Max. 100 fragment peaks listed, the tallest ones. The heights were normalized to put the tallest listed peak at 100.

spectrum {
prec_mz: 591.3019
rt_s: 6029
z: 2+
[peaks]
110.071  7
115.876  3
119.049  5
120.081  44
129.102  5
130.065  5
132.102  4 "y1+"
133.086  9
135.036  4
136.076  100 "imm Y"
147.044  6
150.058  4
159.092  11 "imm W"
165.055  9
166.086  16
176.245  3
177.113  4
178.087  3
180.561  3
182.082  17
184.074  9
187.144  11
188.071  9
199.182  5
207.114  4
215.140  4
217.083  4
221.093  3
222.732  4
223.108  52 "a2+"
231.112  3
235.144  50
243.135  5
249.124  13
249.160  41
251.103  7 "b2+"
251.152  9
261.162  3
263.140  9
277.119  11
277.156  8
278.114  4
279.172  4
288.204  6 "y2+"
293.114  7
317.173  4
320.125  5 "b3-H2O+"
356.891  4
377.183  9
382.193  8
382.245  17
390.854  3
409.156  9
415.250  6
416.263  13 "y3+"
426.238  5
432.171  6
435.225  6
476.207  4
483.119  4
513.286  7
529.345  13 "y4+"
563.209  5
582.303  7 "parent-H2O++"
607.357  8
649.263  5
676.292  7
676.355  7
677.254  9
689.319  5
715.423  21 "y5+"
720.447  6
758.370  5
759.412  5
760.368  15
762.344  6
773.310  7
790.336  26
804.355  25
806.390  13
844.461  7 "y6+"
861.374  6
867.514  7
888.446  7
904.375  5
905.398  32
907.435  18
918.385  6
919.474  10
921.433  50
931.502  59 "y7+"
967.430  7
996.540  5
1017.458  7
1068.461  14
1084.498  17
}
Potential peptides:
1. SYSEWLQRL, 99%
Mods: none
Chemical formula: C54H80N14O16
Calculated mass: 1180.5877 Da
Precursor error: +1.3 ppm
Share of listed intensity explained: 28%
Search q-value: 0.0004
Precursor neutral mass: 1180.589 Da
Probable co-eluting peptide: VYNMYMHLI/2 at m/z 592.29, with 263.140 -> b2+; 377.183 -> b3+; 382.245 -> y3+; 513.286 -> y4+; 921.433 -> y7+; 1084.498 -> y8+

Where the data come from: The sample was obtained from Homo sapiens. Experimental condition: material: primary tumor tissue (large intestine); clinical group: colorectal adenocarcinoma; extract: HLA class I peptides (W6/32 immunoprecipitation). No protease was used to prepare these peptides. For these measurements the instrument was Orbitrap Ascend.